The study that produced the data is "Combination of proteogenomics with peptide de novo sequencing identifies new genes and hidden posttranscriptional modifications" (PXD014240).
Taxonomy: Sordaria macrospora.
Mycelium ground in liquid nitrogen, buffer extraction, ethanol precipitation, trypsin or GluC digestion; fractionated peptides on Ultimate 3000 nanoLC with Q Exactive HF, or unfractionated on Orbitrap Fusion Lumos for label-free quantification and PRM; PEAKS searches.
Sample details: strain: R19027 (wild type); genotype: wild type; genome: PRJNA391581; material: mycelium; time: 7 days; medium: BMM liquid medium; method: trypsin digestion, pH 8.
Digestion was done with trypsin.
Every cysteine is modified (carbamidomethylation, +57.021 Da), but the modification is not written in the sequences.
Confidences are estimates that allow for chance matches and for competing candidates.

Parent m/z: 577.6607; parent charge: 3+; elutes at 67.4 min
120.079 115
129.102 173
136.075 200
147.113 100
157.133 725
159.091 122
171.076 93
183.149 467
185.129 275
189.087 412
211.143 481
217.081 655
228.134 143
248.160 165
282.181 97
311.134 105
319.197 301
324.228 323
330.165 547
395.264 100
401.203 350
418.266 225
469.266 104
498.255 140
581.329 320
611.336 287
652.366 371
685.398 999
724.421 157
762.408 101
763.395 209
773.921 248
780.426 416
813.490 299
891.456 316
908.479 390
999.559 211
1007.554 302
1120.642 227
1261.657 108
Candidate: SELAPIIVQQAYVATK (0.99)
Elemental formula: C79H131N19O24
Calculated monoisotopic mass: 1729.9614 Da
Share of listed intensity explained: 79%
Protein: Signal recognition particle subunit SRP72 (SMACR_07024, A0A8S9A1F2)
Protein positions: 225-240
Precursor neutral mass: 1729.960 Da
Order not shown by the fragments: S1-E2
Peak assignments: y1-H2O at 129.102 | immonium Y at 136.075 | y1 at 147.113 | int. LA-CO at 157.133 | int. PI-CO at 183.149 | int. LA at 185.129 | a2 at 189.087 | int. PI at 211.143 | b2 at 217.081 | int. VQ at 228.134 | y2 at 248.160 | int. LAP at 282.181 | y3 at 319.197 | int. PII at 324.228 | b3 at 330.165 | int. LAPI at 395.264 | b4 at 401.203 | y4 at 418.266 | b5 at 498.255 | y5 at 581.329 | b6 at 611.336 | y6 at 652.366 | b7 at 724.421 | y7-H2O at 762.408 | y7-NH3 at 763.395 | y7 at 780.426 | y8-NH3 at 891.456 | y8 at 908.479 | y9 at 1007.554 | y10 at 1120.642